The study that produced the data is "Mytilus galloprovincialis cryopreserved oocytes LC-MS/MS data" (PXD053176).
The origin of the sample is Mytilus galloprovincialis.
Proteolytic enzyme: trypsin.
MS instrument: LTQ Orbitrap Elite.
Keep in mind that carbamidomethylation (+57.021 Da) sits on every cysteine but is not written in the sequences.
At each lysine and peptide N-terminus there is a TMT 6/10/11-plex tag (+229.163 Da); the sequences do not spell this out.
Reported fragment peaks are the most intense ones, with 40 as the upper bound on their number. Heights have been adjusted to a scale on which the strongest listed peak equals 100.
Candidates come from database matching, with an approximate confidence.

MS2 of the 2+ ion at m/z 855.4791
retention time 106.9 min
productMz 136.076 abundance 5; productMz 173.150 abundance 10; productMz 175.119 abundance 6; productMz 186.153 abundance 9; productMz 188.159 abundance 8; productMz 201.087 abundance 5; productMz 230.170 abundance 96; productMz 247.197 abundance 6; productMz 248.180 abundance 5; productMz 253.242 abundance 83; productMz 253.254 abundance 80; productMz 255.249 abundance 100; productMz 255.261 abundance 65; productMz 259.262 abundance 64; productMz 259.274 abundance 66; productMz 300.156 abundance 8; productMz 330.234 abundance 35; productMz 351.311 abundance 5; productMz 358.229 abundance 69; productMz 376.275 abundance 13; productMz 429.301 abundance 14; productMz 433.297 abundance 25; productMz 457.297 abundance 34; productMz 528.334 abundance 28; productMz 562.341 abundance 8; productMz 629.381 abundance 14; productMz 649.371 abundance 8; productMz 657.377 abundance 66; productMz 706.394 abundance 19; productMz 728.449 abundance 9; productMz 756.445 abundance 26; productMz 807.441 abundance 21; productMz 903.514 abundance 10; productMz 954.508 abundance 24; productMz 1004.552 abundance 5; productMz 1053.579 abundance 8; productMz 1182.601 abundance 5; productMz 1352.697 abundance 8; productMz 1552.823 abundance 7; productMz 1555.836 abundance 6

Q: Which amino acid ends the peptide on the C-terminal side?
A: Lysine, K.

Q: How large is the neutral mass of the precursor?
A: 1708.944 Da, the result of (m/z minus 1.00728) times 2.

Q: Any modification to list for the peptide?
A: Nope.

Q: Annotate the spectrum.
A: 376.275 = y1+ +K | 433.297 = y2+ +G | 562.341 = y3+ +E | 649.371 = y4+ +S | 706.394 = y5+ +G | 807.441 = y6+ +T | 954.508 = y7+ +F | 1053.579 = y8+ +V | 358.229 = b1+ +Q | 457.297 = b2+ +V | 528.334 = b3+ +A | 657.377 = b4+ +E | 756.445 = b5+ +V | 903.514 = b6+ +F | 1004.552 = b7+ +T | 330.234 = a1+ | 429.301 = a2+ | 629.381 = a4+ | 728.449 = a5+ | 300.156 = internal VAE | 230.170 = cleaved tag

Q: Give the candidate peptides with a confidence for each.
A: QVAEVFTGSEGK - almost certain

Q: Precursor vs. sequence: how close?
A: The error is +2.0 ppm, given a calculated m/z of 855.4773.